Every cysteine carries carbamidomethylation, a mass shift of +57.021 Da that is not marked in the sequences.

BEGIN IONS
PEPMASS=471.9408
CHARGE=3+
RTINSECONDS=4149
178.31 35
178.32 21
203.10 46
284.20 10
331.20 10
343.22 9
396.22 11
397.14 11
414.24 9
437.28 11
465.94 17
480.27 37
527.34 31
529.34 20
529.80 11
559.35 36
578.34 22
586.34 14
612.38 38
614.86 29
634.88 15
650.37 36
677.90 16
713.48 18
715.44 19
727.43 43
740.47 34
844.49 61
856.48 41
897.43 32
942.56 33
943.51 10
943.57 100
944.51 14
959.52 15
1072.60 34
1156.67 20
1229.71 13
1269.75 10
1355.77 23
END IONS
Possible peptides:
#1 EILVSERDIRAL | 0.99
Mods: none
Formula: C61H108N18O20
Share of listed intensity explained: 47%
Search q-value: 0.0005
From protein: Transmembrane protein 132A (TMEM132A, Q24JP5)
Location: 388-399
Species: Homo sapiens
Fragment annotation:
844.49  c7
727.43  z6
856.48  z7
480.27  y8++
559.35  c5
650.37  c11++
1072.60  c9
614.86  c10++
578.34  z10++
1156.67  z10+H
465.94  p-H2O+++
634.88  z11++
959.52  y8
586.34  y10++
437.28  b4-H2O
529.80  y9++
1269.75  z11+H
943.51  z8
343.22  z3
414.24  b7++

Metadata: This sample is of Homo sapiens origin. Conditions of this sample: method: Orbitrap Fusion Lumos, chymotrypsin digest, EThcD. Enzyme: chymotrypsin. The fragments were produced by EThcD.